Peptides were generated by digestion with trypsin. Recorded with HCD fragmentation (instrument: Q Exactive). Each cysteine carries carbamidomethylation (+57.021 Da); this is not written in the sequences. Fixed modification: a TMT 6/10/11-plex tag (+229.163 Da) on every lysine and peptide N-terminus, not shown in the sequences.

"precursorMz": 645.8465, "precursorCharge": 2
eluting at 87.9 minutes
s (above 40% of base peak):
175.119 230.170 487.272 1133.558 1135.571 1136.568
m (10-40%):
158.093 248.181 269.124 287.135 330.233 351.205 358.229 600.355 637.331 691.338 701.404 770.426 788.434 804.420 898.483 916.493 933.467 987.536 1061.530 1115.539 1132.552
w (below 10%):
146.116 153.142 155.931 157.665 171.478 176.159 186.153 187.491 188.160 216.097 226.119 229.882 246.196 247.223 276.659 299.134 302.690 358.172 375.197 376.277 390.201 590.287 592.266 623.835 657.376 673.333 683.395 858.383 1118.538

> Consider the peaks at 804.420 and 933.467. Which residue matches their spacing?
The spacing comes out at 129.047. That corresponds to glutamate (E), residue mass 129.043.

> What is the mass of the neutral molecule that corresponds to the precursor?
In daltons, 1289.678, from (m/z − 1.00728) × 2.

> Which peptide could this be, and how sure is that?
QELTSQAER (very high)

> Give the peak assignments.
mz,ion
175.119,y1
375.197,y3
590.287,y5
691.338,y6
804.420,y7
933.467,y8
358.229,b1
487.272,b2
600.355,b3
701.404,b4
788.434,b5
916.493,b6
987.536,b7
158.093,y1-NH3
287.135,y2-NH3
358.172,y3-NH3
683.395,b4-H2O
770.426,b5-H2O
898.483,b6-H2O
330.233,a1
637.331,precursor-NH3(2+)
216.097,int(SQ)
230.170,intact tag

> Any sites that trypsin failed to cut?
Zero missed sites.

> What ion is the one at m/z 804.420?
At m/z 804.420: y7, corresponding to the last 7 residues (LTSQAER), charge 1+.